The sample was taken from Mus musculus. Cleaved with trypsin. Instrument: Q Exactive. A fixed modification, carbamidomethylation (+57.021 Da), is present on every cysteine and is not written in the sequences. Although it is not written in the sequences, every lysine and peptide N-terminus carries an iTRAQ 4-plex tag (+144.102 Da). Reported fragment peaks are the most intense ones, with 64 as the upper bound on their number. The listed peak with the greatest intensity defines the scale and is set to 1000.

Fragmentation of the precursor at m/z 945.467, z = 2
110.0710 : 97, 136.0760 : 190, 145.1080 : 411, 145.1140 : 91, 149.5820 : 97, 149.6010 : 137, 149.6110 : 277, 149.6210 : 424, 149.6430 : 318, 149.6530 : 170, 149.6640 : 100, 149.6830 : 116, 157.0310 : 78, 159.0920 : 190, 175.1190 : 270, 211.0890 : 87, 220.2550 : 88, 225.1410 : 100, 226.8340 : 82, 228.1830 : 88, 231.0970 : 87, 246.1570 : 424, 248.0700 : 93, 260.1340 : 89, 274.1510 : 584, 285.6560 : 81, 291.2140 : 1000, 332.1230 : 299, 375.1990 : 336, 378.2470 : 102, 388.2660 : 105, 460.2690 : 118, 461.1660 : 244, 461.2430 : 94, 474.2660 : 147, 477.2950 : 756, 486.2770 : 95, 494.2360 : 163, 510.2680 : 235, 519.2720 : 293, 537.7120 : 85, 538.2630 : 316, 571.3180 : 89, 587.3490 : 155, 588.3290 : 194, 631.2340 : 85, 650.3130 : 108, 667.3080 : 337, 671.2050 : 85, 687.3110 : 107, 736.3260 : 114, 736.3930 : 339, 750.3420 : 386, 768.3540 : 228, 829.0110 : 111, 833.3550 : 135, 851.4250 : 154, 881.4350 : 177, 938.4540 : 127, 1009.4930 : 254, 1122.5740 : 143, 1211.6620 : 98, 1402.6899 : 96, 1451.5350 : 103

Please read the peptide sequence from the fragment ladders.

Given a precursor m/z of 945.467 and a charge of 2+, the neutral mass equals 1888.919 Da.

y ions in order from the C-terminus, measured from water plus a proton (19.018):
y1 291.2140: +272.1962 = K(+144.10)
y2 477.2950: +186.0810 = W
y4 736.3930: +259.0980 = a gap consistent with C(+57.02) + V, or M + Q
y5 851.4250: +115.0320 = D
y6 938.4540: +87.0290 = S
y7 1009.4930: +71.0390 = A
y8 1122.5740: +113.0810 = L/I
The whole peptide (MH+) lies 767.35 above the last y ion, matching a gap that this step does not resolve

The b ions, taken from the N-terminus, build up from a proton (1.007):
b1 274.1510: +273.1437 = E with the terminal +144.10
b2 375.1990: +101.0480 = T
b3 538.2630: +163.0640 = Y
b4 667.3080: +129.0450 = E
b5 768.3540: +101.0460 = T
b6 881.4350: +113.0810 = L/I

So far the sequence reads ETYETLASD<259.0980>WK, with masses in place of the unread parts. Each L may be isoleucine.

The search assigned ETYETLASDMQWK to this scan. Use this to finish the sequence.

259.0980 = MQ (calculated 259.099)
Its calculated mass is 1888.912 Da, and the precursor gives 1888.919.

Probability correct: 0.99
Interpreted peaks:
136.0760	imm Y
145.1080	tag ion
159.0920	imm W
231.0970	int. ET
246.1570	a1
274.1510	b1
291.2140	y1
375.1990	b2
460.2690	y2-17
477.2950	y2
510.2680	a3
538.2630	b3
588.3290	y3-17
667.3080	b4
736.3930	y4
750.3420	b5-18
768.3540	b5
851.4250	y5
881.4350	b6
938.4540	y6
1009.4930	y7
1122.5740	y8